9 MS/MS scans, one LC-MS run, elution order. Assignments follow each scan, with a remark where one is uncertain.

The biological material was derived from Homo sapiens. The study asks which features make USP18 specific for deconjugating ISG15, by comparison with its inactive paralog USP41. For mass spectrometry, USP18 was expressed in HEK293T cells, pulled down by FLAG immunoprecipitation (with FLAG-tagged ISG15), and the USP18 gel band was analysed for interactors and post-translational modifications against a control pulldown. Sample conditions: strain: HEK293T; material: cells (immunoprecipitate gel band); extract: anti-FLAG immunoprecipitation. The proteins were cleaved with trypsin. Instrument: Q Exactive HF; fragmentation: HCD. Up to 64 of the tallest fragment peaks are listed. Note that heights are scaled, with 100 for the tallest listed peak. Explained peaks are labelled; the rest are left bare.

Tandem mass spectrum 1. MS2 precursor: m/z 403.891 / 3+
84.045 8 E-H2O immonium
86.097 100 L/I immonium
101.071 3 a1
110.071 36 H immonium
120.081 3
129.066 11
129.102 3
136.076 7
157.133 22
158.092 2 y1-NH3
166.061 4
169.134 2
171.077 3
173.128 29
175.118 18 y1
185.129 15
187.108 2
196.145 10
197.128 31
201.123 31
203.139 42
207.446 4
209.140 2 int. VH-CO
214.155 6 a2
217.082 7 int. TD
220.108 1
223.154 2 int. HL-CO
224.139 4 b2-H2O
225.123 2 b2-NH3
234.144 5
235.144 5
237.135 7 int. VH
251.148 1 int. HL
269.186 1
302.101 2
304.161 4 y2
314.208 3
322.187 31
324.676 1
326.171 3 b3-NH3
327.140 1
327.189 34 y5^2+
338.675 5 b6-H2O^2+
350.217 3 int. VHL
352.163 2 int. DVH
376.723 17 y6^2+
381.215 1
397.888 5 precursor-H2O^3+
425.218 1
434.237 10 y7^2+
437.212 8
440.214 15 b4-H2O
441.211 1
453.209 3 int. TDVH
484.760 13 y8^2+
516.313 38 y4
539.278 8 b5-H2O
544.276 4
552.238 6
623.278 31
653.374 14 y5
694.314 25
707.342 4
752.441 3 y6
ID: QITDVHLVER (99%)

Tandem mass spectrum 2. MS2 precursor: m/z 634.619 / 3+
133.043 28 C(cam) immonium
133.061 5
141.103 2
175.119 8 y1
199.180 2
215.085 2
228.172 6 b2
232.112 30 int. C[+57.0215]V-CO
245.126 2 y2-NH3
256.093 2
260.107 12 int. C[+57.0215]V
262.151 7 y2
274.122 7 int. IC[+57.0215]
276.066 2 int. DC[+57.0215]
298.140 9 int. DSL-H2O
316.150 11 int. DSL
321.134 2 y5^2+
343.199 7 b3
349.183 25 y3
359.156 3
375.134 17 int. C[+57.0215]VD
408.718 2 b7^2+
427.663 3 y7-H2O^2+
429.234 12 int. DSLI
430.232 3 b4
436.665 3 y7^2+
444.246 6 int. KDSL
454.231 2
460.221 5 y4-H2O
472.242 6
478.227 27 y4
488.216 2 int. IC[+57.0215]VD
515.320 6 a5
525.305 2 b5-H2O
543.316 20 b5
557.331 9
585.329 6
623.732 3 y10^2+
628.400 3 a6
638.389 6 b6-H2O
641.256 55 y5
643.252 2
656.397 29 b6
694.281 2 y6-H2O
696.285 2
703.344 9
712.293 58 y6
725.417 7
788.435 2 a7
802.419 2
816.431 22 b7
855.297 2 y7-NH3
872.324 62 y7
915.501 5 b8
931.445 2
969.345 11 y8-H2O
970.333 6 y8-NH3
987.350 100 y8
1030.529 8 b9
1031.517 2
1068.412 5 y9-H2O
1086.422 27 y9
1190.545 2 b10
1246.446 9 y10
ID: VKDSLIC[+57.0215]VDC[+57.0215]AM[+31.9898]ESSR (90%)

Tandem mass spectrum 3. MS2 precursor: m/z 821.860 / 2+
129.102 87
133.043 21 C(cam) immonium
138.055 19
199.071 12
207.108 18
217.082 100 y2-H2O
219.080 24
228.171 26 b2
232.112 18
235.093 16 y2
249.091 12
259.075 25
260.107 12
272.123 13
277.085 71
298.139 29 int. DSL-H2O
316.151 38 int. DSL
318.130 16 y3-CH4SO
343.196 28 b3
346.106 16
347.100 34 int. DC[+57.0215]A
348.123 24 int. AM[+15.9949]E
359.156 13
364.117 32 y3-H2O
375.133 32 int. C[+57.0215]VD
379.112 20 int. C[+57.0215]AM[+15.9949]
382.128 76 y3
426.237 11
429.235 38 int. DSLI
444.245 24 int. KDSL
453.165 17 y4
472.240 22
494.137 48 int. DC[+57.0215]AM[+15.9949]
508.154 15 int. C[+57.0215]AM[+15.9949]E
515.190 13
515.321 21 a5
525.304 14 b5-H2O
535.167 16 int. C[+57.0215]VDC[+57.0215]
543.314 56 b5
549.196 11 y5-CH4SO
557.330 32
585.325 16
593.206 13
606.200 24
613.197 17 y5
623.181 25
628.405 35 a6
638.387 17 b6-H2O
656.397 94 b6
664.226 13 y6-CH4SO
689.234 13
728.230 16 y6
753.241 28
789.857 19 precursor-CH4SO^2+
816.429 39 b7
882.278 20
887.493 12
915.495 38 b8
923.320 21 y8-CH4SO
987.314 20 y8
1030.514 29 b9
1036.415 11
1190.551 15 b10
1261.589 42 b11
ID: VKDSLIC[+57.0215]VDC[+57.0215]AM[+15.9949]ES (99%)

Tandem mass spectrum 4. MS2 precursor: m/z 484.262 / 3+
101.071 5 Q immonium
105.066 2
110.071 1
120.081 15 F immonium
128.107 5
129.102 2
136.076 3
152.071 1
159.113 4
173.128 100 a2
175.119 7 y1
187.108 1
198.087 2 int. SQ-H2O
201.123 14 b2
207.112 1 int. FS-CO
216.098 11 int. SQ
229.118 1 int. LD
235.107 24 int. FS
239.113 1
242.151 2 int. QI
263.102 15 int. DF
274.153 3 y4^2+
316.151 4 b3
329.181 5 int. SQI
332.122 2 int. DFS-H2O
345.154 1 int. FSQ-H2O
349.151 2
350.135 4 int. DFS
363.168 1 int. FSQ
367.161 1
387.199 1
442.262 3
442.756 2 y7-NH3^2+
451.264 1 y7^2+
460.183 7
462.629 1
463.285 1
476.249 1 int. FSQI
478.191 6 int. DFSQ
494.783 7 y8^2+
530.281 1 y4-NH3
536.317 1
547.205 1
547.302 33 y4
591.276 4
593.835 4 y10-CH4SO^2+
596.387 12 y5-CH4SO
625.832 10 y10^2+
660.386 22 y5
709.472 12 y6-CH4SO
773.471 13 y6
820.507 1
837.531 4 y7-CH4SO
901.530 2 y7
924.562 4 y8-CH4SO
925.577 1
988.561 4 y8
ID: SLDFSQILPM[+15.9949]KR (99%)

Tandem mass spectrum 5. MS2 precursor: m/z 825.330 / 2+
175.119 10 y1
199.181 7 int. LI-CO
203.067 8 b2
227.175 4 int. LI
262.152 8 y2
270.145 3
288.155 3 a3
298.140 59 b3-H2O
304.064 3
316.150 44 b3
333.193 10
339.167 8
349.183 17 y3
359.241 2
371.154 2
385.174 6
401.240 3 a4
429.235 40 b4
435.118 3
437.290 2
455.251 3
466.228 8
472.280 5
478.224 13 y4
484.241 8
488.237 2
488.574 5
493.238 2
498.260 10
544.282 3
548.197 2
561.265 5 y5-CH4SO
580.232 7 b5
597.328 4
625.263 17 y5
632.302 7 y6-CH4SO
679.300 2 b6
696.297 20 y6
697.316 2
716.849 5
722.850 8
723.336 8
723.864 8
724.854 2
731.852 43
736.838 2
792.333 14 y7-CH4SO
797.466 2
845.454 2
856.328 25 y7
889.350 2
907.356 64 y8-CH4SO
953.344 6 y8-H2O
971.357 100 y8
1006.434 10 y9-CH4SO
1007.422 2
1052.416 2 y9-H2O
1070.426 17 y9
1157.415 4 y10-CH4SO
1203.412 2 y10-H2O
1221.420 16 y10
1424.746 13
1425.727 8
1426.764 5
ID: DSLIC[+47.9847]VDC[+57.0215]AM[+15.9949]ESSR (90%)

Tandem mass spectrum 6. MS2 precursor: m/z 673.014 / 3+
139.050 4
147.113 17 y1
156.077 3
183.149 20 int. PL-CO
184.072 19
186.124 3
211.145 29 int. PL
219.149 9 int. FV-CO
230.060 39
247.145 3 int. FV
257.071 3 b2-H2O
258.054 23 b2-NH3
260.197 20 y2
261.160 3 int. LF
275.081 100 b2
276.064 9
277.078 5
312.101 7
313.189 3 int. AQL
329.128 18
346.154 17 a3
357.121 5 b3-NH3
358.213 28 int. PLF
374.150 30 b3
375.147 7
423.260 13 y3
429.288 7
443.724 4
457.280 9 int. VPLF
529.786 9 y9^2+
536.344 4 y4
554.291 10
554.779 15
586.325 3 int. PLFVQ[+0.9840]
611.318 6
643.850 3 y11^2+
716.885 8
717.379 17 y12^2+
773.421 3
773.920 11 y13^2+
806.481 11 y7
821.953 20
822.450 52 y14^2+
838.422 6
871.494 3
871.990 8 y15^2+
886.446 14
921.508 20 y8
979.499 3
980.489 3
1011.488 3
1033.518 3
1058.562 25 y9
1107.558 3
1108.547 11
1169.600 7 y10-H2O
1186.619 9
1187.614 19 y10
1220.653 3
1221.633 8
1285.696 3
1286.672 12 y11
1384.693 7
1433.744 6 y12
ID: C[+57.0215]NVPLFVQ[+0.9840]HDAAQLYLK (95%)

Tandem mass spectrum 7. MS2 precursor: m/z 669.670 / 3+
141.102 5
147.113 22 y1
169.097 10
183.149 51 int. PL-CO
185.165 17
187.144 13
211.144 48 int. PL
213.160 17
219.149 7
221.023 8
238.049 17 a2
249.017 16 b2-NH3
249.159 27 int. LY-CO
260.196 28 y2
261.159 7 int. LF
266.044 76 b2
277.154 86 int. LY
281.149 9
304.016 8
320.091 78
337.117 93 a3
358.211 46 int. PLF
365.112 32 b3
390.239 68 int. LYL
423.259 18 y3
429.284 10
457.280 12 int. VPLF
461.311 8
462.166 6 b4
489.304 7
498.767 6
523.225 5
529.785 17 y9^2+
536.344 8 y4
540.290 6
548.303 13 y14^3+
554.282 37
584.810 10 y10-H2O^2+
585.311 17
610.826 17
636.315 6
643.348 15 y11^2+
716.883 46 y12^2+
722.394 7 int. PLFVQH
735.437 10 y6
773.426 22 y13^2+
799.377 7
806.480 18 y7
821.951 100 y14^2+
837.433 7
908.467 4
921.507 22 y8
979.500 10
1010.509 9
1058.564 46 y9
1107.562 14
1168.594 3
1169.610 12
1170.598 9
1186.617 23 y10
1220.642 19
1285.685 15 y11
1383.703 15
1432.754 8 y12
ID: C[+47.9847]NVPLFVQHDAAQLYLK (90%)

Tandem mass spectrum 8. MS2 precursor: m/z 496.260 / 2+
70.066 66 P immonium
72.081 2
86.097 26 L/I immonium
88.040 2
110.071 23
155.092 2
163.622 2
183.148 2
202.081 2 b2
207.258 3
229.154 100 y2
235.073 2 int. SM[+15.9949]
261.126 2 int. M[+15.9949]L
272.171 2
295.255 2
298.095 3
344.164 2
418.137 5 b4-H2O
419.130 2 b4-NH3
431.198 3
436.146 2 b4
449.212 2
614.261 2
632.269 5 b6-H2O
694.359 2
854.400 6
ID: NSSM[+15.9949]LTLPL (50%)

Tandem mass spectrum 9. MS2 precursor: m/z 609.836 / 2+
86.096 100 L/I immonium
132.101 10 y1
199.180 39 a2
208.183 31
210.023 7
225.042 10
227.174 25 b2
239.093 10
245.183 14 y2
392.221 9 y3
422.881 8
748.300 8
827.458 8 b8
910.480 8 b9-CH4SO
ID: LISPESTVM[+15.9949]LL (80%)